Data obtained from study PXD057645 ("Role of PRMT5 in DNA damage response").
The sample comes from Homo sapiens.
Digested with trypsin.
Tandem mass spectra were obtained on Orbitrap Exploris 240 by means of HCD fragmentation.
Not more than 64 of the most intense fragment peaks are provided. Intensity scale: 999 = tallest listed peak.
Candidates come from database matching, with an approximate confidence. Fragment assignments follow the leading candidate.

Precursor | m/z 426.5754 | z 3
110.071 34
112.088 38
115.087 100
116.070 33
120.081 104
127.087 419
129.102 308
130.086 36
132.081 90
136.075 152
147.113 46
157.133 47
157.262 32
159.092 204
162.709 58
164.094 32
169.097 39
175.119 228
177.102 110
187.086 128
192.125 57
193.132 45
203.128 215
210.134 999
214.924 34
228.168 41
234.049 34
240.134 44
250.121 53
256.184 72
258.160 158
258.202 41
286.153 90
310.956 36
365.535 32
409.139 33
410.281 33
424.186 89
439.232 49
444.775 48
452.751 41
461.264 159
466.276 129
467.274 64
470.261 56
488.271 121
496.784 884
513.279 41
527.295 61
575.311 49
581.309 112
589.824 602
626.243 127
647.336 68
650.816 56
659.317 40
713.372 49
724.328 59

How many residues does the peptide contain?
The peptide is 10 residues long.

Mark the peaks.
175.119	y1 +R
466.276	y3 +KY
461.264	y7²⁺
496.784	y8²⁺ +A
589.824	y9²⁺ +W
286.153	b2 +VW
452.751	y7-NH3²⁺
488.271	y8-NH3²⁺
258.160	a2
112.088	imm R-NH3
136.075	imm Y
159.092	imm W

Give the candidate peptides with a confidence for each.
{"VWAAIRDKYR": 0.99}

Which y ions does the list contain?
y1, y3, y7, y8 and y9.

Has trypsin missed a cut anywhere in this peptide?
The enzyme failed to cut after R6 and K8, giving a count of 2.

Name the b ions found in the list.
b2.

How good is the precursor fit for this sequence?
Against the calculated m/z of 426.5753, the error is +0.3 ppm.